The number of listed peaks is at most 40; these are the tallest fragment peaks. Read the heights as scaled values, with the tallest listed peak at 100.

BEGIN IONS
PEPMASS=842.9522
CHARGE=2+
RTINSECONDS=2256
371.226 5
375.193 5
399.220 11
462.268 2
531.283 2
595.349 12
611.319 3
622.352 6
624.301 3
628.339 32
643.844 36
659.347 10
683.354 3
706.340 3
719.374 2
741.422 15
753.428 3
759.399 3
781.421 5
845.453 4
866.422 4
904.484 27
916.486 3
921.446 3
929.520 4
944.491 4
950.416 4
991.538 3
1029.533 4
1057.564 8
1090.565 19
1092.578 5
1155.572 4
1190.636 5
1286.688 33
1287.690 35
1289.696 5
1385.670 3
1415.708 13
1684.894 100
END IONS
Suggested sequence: VAVEPVWYLPGVAER
Probability correct: 99%
Mods: none
Elemental formula: C80H121N19O21
Calculated mass: 1683.8984 Da
Explained intensity: 83%
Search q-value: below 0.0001
Source protein: GTP cyclohydrolase II (PDIGIT_LOCUS6365, A0A9W4UE33)
Location: 267-281
Observed mass: 1683.890 Da
Residues the ladder does not order: V1-V3, P5-V6, G11-V12, A13-R15
Fragment ions:
371.226  a4
375.193  y3
399.220  b4
531.283  y5
595.349  b6
611.319  y6-17
628.339  y6
643.844  y11^2+
741.422  y7
753.428  a7
781.421  b7
904.484  y8
916.486  a8
944.491  b8
1057.564  b9
1090.565  y9
1286.688  y11
1287.690  y11 M+1
1415.708  y12
1684.894  p

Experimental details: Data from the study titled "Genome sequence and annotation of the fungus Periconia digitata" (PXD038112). The biological source of the sample is Periconia digitata. Conditions of this sample: strain: Y3 (CNCM I-4278); material: mycelium. The proteins were cleaved with trypsin. Measurements were performed with timsTOF Pro as the instrument.